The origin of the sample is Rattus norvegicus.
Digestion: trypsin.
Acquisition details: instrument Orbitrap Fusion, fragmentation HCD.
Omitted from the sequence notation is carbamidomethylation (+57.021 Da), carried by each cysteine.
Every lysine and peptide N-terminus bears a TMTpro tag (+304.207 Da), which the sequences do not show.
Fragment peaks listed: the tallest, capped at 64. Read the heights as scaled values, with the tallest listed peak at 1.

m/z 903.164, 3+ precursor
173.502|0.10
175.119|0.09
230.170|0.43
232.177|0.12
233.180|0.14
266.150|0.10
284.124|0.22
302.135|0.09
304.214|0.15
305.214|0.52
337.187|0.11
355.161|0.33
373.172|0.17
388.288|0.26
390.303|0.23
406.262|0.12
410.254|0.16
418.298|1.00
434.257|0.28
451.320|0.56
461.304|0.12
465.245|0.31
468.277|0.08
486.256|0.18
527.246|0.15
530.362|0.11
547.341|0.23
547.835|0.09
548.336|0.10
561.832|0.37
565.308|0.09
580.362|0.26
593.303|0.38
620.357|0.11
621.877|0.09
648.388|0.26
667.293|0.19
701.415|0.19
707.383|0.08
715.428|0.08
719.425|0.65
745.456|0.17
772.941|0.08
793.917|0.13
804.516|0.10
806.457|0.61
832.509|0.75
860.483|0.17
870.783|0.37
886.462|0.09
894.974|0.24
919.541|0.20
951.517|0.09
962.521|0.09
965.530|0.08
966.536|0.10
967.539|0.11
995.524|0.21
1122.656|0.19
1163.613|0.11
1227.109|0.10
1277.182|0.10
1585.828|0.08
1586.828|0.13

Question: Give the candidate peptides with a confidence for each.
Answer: CQPKPPIDEDLPEEK
How sure: 99%

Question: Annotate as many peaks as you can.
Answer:
* 305.21 = cleaved tag
* 451.32 = y1
* 465.25 = b1
* 561.83 = b4²⁺
* 565.31 = a2
* 580.36 = y2
* 593.30 = b2
* 667.29 = internal PPIDED
* 715.43 = b7²⁺
* 772.94 = b8²⁺
* 806.46 = y4
* 886.46 = b10-NH3²⁺
* 894.97 = b10²⁺
* 919.54 = y5
* 951.52 = b11²⁺
* 1122.66 = b4
* 1163.61 = y7
* 1585.83 = y11
* 1586.83 = y11 13C

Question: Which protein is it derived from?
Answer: Adenosine receptor A1 (Adora1, P25099), residues 309 to 323.

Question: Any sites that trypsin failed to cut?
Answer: The peptide contains none.